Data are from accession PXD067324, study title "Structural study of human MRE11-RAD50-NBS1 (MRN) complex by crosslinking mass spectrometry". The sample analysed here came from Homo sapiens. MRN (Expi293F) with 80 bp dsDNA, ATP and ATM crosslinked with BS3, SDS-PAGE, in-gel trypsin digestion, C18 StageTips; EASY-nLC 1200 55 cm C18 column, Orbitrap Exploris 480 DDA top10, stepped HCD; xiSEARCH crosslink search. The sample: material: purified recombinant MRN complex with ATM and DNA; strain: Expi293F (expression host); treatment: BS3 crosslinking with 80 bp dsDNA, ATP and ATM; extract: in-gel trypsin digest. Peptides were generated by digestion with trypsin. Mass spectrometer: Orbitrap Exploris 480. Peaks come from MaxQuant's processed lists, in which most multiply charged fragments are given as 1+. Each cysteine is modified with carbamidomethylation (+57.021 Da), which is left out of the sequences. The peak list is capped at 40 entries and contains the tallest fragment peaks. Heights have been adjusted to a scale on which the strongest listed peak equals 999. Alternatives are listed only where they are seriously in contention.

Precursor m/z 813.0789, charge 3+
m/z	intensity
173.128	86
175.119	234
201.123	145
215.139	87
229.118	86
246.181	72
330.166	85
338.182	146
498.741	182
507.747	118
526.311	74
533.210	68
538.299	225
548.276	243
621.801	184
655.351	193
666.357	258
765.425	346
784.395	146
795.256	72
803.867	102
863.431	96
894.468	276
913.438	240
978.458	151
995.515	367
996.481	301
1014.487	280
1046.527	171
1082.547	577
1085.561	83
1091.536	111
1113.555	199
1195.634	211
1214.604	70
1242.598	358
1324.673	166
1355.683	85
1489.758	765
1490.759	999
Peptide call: RQQLEEQ(deam)TVELSTEVQSLYR
Confidence: almost certain
Runners-up: none found
Elemental formula: C103H169N29O39 | Precursor error: +0.7 ppm | Bonds covered: 15 of 19 | Protein: DNA repair protein RAD50 (RAD50, Q92878) | Taxon: Homo sapiens | Precursor neutral mass: 2436.215 Da
What each peak is:
internal TV-CO 173.128
y(1) 175.119
internal TV 201.123
internal VE 229.118
internal Q(deam)TV 330.166
y(2) 338.182
b(8)-H2O++ 498.741
b(8)++ 507.747
b(4) 526.311
y(4) 538.299
b(9)-H2O++ 548.276
b(10)++ 621.801
b(5) 655.351
y(5) 666.357
y(6) 765.425
b(6) 784.395
y(7) 894.468
b(7) 913.438
y(8) 995.515
b(8)-H2O 996.481
b(8) 1014.487
y(9) 1082.547
a(9) 1085.561
b(9) 1113.555
y(10) 1195.634
a(10) 1214.604
b(10) 1242.598
y(11) 1324.673
b(11) 1355.683